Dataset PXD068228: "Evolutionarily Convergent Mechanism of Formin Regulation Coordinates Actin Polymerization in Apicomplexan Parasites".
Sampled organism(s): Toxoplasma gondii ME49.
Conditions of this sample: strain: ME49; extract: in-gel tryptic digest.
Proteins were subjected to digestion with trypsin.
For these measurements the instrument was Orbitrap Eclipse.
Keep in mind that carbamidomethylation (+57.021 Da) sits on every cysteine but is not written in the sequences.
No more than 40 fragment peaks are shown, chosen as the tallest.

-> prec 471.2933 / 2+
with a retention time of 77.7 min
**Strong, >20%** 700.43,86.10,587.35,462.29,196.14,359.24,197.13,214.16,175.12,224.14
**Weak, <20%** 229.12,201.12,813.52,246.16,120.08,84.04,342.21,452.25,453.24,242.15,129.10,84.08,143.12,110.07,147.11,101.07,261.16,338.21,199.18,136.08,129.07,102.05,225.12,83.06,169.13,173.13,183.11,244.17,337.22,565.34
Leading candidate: QLLDILAR - 0.99
Modifications: none; Molecular formula: C42H76N12O12; Monoisotopic mass: 940.5706 Da; Share of listed intensity explained: 77%; Bonds covered: 6 of 7; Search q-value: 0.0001; Species: Toxoplasma gondii; Observed mass: 940.572 Da; Order taken from the database: D4-I5
Peak assignments:
175.12	y1
246.16	y2
359.24	y3
587.35	y5
700.43	y6
813.52	y7
242.15	b2
342.21	y6-17(2+)
224.14	b2-18
225.12	b2-17
337.22	b3-18
338.21	b3-17
452.25	b4-18
453.24	b4-17
565.34	b5-18
101.07	a1
214.16	a2
462.29	prec-18(2+)
201.12	internal-LD-28
229.12	internal-LD
84.04	imm(Q-17)
86.10	imm(L/I)